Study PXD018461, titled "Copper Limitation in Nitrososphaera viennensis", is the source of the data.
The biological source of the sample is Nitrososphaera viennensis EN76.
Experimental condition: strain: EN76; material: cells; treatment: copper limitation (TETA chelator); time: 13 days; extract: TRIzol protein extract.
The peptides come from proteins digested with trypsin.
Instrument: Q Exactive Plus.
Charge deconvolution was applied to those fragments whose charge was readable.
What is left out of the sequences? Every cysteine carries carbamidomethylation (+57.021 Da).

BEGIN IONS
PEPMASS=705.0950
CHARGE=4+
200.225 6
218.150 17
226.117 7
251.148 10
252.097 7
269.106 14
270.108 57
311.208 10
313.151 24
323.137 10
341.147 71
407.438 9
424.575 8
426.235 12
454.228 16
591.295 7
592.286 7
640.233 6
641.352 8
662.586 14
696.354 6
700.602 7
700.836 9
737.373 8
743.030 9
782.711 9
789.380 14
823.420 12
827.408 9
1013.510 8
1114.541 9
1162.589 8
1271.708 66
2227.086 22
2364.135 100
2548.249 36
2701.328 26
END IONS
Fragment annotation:
- 2364.135: y20+
- 341.147: b4+
- 1271.708: y10+
- 270.108: b3+
- 2548.249: y22+
- 313.151: a4+
- 2227.086: y19+
- 218.150: y2+
- 454.228: b5+
- 269.106: int(HM)
- 426.235: a5+
- 823.420: y14++
- 323.137: b4-H2O+
- 251.148: int(IH)
- 700.836: precursor-NH3++++
- 743.030: y19+++
- 424.575: y10+++
- 737.373: y12++
- 252.097: b3-H2O+
- 226.117: int(GPA)
- 700.602: precursor-H2O++++
- 592.286: y15+++
- 591.295: b6+
Rank 1: DGPAIHMAHLEGDSDRREIEEQLAK
Estimated confidence: 0.90
Modifications: none
Elemental formula: C117H189N37O42S
Monoisotopic mass: 2816.3512 Da
Explained intensity: 79%
Backbone bonds with an ion: 9 of 24
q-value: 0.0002
From protein: Putative inosine-5'-monophosphate dehydrogenase (NVIE_023640, A0A060HJ75)
Taxon: Nitrososphaera viennensis
Stretches of unproven order: D1-P3, M7-L10, G12-D13, S14-D15, R16-L23, A24-K25